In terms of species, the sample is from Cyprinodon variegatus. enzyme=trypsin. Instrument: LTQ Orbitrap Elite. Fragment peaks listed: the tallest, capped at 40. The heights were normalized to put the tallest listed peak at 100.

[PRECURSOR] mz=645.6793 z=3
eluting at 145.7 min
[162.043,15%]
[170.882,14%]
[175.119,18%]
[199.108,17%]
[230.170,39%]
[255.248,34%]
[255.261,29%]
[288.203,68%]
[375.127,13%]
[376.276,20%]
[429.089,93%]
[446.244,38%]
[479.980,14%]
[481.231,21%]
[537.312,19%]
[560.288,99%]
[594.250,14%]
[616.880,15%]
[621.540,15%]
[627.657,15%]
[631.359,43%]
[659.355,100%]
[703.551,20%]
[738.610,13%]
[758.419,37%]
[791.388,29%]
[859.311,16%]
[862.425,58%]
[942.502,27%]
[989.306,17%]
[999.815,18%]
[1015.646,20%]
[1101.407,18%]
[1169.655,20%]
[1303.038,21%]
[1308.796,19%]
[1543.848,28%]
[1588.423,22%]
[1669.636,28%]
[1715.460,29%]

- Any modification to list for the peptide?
  Yes, this peptide carries a TMT 6/10/11-plex tag on the N-terminus.

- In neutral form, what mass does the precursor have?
  1934.016 Da, where the mass equals 3 times (m/z − 1.00728).

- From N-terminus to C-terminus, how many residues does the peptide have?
  Residue count: 16.

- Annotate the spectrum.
  y1: 175.119
y2: 288.203
y7: 791.388
y8: 862.425
b2: 446.244
b3: 560.288
b4: 659.355
b5: 758.419
b7-H2O: 942.502
a4: 631.359
cleaved tag: 230.170

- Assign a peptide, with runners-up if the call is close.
  (+229.16)-TDNVVTTIAESTADLR - 0.99

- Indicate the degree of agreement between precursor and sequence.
  Theory gives m/z 645.6793; the error is then +0.1 ppm.